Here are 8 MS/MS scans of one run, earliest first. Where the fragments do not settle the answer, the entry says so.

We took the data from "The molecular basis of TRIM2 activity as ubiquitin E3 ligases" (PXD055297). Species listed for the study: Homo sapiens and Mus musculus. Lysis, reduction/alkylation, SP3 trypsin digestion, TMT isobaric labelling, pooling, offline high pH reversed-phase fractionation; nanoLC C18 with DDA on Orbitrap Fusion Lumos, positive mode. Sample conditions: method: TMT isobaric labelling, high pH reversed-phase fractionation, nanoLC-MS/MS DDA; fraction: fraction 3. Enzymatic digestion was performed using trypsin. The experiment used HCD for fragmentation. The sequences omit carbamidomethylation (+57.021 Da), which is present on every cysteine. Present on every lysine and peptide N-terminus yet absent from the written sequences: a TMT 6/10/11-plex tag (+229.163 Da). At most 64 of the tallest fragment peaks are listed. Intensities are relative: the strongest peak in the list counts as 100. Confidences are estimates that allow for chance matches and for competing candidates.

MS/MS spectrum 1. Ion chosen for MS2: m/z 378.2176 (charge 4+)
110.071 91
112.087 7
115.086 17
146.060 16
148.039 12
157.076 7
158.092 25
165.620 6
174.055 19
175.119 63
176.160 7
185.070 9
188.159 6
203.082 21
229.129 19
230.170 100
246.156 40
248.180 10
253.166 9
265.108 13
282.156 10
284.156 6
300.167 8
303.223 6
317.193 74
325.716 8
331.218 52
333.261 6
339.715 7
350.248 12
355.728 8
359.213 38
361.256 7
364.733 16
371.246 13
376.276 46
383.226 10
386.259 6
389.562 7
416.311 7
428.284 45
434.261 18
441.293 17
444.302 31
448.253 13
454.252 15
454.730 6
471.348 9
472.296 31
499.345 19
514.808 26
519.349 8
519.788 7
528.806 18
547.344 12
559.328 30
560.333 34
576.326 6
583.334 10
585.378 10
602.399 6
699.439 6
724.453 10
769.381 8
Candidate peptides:
* EILRPW[Dioxidation]HAAR (very likely, 90%)
PTMs: dioxidation on W6
Monoisotopic mass: 1508.8415 Da
Precursor mass error: -0.1 ppm
Measured neutral mass: 1508.841 Da
Peak labels: 110.071 imm H, 112.087 imm R-NH3, 158.092 y1-NH3, 175.119 y1, 229.129 y2-NH3, 230.170 whole tag, 246.156 y2, 300.167 y3-NH3, 317.193 y3, 331.218 a1, 359.213 b1, 371.246 b4²⁺, 444.302 a2, 454.252 y4, 454.730 y7-NH3²⁺, 472.296 b2, 519.788 y8²⁺, 528.806 b6²⁺, 576.326 y9²⁺, 585.378 b3, 724.453 b4-NH3, 769.381 y6

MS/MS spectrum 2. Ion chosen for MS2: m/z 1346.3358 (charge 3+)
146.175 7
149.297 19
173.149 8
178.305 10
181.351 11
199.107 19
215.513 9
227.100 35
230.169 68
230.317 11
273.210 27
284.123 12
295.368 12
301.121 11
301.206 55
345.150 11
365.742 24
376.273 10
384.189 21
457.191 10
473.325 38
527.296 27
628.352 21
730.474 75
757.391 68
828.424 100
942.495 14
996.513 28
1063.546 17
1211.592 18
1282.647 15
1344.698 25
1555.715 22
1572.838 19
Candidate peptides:
* APETEAPASQAGTDEPEPEGTAVQVQENQDTRPK at M+1 (very likely, 90%)
PTMs: only the fixed ones
Monoisotopic mass: 4034.9711 Da
Measured neutral mass: 4035.986 Da (M+1 peak)
Peak labels: 199.107 internal PE-CO, 227.100 internal PE, 230.169 whole tag, 273.210 a1, 284.123 internal PEG, 301.206 b1, 365.742 y4²⁺, 376.273 y1, 457.191 internal PETE, 473.325 y2, 527.296 b3, 628.352 b4, 730.474 y4, 757.391 b5, 828.424 b6, 996.513 b8, 1063.546 y17²⁺, 1211.592 b10, 1282.647 b11, 1344.698 y9, 1555.715 b14

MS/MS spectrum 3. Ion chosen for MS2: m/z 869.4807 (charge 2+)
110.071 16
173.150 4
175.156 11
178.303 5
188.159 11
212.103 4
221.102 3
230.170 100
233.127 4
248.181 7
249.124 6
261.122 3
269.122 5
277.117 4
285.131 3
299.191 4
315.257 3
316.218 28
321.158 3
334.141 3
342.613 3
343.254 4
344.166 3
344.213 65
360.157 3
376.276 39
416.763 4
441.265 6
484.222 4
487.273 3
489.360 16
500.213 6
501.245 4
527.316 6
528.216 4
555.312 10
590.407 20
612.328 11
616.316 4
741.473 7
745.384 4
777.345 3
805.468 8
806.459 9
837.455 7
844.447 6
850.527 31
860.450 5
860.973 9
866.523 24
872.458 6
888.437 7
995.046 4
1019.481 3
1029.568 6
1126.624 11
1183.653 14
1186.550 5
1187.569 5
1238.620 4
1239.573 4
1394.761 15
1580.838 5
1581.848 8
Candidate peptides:
* NPNGPYP[Oxidation]YTLK (toss-up, 50%)
* NPNGP[Oxidation]YPYTLK (long shot, 20%)
* something else (long shot, 30%)
Too few site-determining ions to place the modification firmly.
Measured neutral mass: 1736.947 Da
Peak labels, assuming the first: 212.103 internal PN, 230.170 whole tag, 233.127 internal PY-CO, 249.124 internal YP[Oxidation]-CO, 261.122 internal PY, 269.122 internal PNG, 277.117 internal YP[Oxidation], 316.218 a1, 344.213 b1, 376.276 y1, 441.265 b2, 489.360 y2, 527.316 a3, 555.312 b3, 590.407 y3, 612.328 b4, 844.447 a6, 860.973 precursor-NH3²⁺, 866.523 y5, 872.458 b6, 1029.568 y6, 1126.624 y7, 1183.653 y8, 1394.761 y10

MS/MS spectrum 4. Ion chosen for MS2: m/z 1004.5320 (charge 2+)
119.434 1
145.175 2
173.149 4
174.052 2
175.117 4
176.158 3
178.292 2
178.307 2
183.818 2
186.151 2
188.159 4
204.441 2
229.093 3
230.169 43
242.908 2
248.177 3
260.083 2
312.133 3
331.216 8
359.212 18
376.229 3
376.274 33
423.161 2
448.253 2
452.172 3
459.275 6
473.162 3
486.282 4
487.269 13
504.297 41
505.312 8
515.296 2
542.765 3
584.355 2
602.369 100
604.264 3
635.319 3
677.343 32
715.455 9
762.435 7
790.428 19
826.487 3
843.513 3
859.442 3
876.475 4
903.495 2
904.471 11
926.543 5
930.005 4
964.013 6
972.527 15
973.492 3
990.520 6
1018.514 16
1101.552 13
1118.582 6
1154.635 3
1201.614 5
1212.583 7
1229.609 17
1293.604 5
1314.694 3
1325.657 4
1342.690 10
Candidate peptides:
* EQW[Trp->Kynurenin]LNNM[Oxidation]QIPEK (very likely, 90%)
PTMs: oxidation to kynurenine on W3 and oxidation on M7
Monoisotopic mass: 2007.0501 Da
Precursor mass error: -0.3 ppm
Measured neutral mass: 2007.049 Da
Peak labels: 229.093 internal NN, 230.169 whole tag, 331.216 a1, 359.212 b1, 376.274 y1, 459.275 a2, 487.269 b2, 505.312 y2, 584.355 y3-H2O, 602.369 y3, 677.343 b3, 715.455 y4, 762.435 a4, 790.428 b4, 826.487 y5-NH3, 843.513 y5, 876.475 a5, 904.471 b5, 926.543 y6-CH4SO, 972.527 y6-H2O, 990.520 a6, 1018.514 b6, 1101.552 b7-CH4SO, 1154.635 y8-CH4SO, 1201.614 y8-NH3, 1229.609 b8-CH4SO, 1293.604 b8, 1314.694 y9-NH3, 1342.690 b9-CH4SO

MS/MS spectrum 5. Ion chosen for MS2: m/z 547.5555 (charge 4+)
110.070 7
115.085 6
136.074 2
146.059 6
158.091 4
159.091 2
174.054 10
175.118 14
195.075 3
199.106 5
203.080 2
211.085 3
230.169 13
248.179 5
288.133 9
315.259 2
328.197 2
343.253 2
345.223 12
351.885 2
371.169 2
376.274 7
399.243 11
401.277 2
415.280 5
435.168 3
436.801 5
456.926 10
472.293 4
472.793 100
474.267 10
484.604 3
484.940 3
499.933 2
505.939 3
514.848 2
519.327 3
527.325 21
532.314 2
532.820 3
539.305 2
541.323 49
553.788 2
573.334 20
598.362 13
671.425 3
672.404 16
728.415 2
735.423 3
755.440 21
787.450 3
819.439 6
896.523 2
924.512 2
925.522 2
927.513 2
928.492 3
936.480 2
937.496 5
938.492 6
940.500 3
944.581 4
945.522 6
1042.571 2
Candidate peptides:
* LKEDHPW[Trp->Kynurenin]M[Oxidation]VVEGIR (very likely, 85%)
* something else (long shot, 15%)
PTMs: oxidation to kynurenine on W7 and oxidation on M8
Monoisotopic mass: 2186.1924 Da
Precursor mass error: +0.2 ppm
Measured neutral mass: 2186.193 Da
Peak labels: 110.070 imm H, 158.091 y1-NH3, 159.091 imm W, 175.118 y1, 230.169 whole tag, 288.133 internal PW[Trp->Kynurenin], 315.259 a1, 328.197 y3-NH3, 343.253 b1, 345.223 y3, 415.280 b3²⁺, 435.168 internal PW[Trp->Kynurenin]M[Oxidation], 456.926 b7³⁺, 472.793 b4²⁺, 474.267 y4, 505.939 b8³⁺, 532.314 b5-H2O²⁺, 541.323 b5²⁺, 553.788 y9²⁺, 573.334 y5, 672.404 y6, 755.440 y7-CH4SO, 819.439 y7, 944.581 b4, 1042.571 y9-CH4SO

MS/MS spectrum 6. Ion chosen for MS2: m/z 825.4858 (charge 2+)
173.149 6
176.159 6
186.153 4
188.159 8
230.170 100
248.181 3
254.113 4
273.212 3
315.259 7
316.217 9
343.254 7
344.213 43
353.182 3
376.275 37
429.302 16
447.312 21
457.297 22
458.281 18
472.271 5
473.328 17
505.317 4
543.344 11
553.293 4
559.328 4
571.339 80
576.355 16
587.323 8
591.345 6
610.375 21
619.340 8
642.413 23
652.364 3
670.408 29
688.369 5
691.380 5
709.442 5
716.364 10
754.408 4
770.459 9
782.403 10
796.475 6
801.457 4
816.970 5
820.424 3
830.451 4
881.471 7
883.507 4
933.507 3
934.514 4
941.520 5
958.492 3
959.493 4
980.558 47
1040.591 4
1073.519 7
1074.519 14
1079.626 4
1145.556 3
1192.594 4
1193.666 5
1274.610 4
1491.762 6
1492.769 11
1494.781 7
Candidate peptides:
* NINVPSSVYAK (near certain, 99%)
PTMs: only the fixed ones
Monoisotopic mass: 1648.9554 Da
Precursor mass error: +1.0 ppm
Measured neutral mass: 1648.957 Da
Peak labels: 230.170 whole tag, 316.217 a1, 344.213 b1, 376.275 y1, 429.302 a2, 447.312 y2, 457.297 b2, 543.344 a3, 571.339 b3, 610.375 y3, 642.413 a4, 670.408 b4, 709.442 y4, 796.475 y5, 816.970 precursor-NH3²⁺, 883.507 y6, 941.520 b7, 980.558 y7, 1040.591 b8, 1079.626 y8, 1193.666 y9

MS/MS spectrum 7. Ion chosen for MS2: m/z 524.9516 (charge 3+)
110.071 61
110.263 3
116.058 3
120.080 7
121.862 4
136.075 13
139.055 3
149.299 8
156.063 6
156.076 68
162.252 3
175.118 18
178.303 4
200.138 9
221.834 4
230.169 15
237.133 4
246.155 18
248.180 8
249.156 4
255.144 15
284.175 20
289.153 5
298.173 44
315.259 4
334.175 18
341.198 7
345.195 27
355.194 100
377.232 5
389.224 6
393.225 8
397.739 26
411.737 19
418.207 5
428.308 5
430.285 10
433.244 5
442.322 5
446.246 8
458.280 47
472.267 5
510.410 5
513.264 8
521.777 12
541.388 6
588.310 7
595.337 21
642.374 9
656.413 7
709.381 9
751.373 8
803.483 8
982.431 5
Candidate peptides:
* DIHNIYGLYVH (near certain, 99%)
PTMs: only the fixed ones
Monoisotopic mass: 1571.8299 Da
Precursor mass error: +1.9 ppm
Measured neutral mass: 1571.833 Da
Peak labels: 110.071 imm H, 136.075 imm Y, 156.076 y1, 230.169 whole tag, 237.133 y2-H2O, 255.144 y2, 298.173 b3²⁺, 334.175 internal IYG, 345.195 b1, 355.194 b4²⁺, 411.737 b5²⁺, 418.207 y3, 430.285 a2, 433.244 internal GLYV, 458.280 b2, 513.264 b7-NH3²⁺, 521.777 b7²⁺, 588.310 y5, 595.337 b3, 709.381 b4, 751.373 y6

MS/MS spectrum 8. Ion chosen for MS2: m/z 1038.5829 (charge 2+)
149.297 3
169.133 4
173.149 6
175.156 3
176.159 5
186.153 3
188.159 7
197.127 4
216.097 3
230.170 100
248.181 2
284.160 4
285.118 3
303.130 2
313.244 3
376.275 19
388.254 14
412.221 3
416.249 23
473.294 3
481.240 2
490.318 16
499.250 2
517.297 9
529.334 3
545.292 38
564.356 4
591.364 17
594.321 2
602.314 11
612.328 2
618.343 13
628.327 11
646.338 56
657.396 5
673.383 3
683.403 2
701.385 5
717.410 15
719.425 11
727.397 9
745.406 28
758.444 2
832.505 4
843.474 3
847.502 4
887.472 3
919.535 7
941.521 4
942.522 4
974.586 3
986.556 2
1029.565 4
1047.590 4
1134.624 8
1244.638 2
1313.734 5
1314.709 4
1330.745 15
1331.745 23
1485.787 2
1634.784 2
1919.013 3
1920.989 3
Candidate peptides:
* WETVPVSQSLQTNK at M+1 (near certain, 99%)
PTMs: only the fixed ones
Monoisotopic mass: 2074.1464 Da
Measured neutral mass: 2075.151 Da (M+1 peak)
Peak labels: 169.133 internal VP-CO, 197.127 internal VP, 216.097 internal SQ, 230.170 whole tag, 284.160 internal PVS, 285.118 internal SQS-H2O, 303.130 internal SQS, 376.275 y1, 388.254 a1, 416.249 b1, 473.294 y2-NH3, 490.318 y2, 499.250 internal PVSQS, 517.297 a2, 545.292 b2, 591.364 y3, 618.343 a3, 628.327 b3-H2O, 646.338 b3, 717.410 a4, 719.425 y4, 727.397 b4-H2O, 745.406 b4, 832.505 y5, 919.535 y6, 941.521 b6, 942.522 b6 13C, 1029.565 precursor-NH3²⁺, 1047.590 y7, 1134.624 y8, 1313.734 y10-NH3, 1330.745 y10, 1331.745 y10 13C